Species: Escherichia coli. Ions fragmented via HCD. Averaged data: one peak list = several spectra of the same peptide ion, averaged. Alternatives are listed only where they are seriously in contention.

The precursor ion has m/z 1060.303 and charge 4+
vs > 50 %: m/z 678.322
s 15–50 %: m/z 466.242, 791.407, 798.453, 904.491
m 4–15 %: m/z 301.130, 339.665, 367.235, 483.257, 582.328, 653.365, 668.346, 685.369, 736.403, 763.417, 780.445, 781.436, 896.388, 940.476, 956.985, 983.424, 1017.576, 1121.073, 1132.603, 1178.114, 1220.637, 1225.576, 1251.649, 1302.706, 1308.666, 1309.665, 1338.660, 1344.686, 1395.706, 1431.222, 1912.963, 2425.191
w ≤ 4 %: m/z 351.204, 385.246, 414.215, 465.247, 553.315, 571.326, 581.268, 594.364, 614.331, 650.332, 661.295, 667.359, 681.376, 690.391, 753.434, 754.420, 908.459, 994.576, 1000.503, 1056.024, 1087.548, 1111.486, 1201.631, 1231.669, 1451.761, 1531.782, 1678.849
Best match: LATVWNIPVATNVATADFIIQSPHFNDAVDILIPDYQR (0.99)
Chemical formula: C195H297N49O57
Calculated monoisotopic mass: 4237.1848 Da
Share of listed intensity explained: 70%
Protein: Methylglyoxal synthase (mgsA, P0A731)
Order not shown by the fragments: L1-V4, P8-V9, A10-A16, D17-I19, I20-Q21, N26-D27, Y36-R38
Identified fragments: 466.24 is y(3), 581.27 is y(4), 678.32 is y(5), 339.67 is y(5)++, 791.41 is y(6), 904.49 is y(7), 1017.58 is y(8), 1132.60 is y(9), 1231.67 is y(10), 1302.71 is y(11), 1531.78 is y(13), 1678.85 is y(14), 908.46 is y(15)++, 1912.96 is y(16), 956.99 is y(16)++, 1000.50 is y(17)++, 1121.07 is y(19)++, 1308.67 is y(22)++, 385.25 is b(4), 571.33 is b(5), 685.37 is b(6), 798.45 is b(7), 994.58 is b(9), 661.30 is y(5)-NH3, 367.24 is b(4)-H2O, 553.32 is b(5)-H2O, 668.35 is b(6)-NH3, 780.45 is b(7)-H2O, 301.13 is internal WN, 414.22 is internal WNI, 483.26 is internal PVATN, 582.33 is internal PVATNV